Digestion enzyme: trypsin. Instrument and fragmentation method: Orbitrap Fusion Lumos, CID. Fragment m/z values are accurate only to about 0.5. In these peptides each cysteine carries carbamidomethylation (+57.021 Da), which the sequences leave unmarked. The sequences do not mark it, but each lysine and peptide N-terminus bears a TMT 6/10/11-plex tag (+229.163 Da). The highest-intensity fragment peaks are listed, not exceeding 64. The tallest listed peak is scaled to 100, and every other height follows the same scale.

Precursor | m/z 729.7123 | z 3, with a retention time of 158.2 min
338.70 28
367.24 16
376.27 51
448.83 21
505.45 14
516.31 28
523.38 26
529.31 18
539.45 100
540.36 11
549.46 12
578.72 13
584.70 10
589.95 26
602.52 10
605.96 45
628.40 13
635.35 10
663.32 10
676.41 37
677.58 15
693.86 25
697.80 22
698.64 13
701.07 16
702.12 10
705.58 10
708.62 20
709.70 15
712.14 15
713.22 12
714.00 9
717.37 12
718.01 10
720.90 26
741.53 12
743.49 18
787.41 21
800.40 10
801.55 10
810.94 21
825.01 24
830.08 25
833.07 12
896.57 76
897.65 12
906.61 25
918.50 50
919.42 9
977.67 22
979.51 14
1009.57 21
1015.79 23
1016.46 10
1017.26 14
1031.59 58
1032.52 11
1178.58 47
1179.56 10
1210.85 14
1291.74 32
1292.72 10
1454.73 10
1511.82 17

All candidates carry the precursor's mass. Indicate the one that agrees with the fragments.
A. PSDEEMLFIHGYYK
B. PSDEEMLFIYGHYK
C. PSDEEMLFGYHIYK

B; PSDEEMLFIYGHYK.

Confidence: very high
Matched peaks:
y1+ 376.27
y2+ 539.45
y3+ 676.41
y4++ 367.24
y5+ 896.57
y5++ 448.83
y6+ 1009.57
y6++ 505.45
y8++ 635.35
y9++ 701.07
y11++ 830.08
b3+ 529.31
b5+ 787.41
b6+ 918.50
b7+ 1031.59
b7++ 516.31
b8+ 1178.58
b8++ 589.95
b9+ 1291.74
b10+ 1454.73
b11+ 1511.82
b12++ 825.01
b13++ 906.61
y2+ M+1 540.36
y3+ M+1 677.58
y5+ M+1 897.65
b6+ M+1 919.42
b7+ M+1 1032.52
b8+ M+1 1179.56
b9+ M+1 1292.72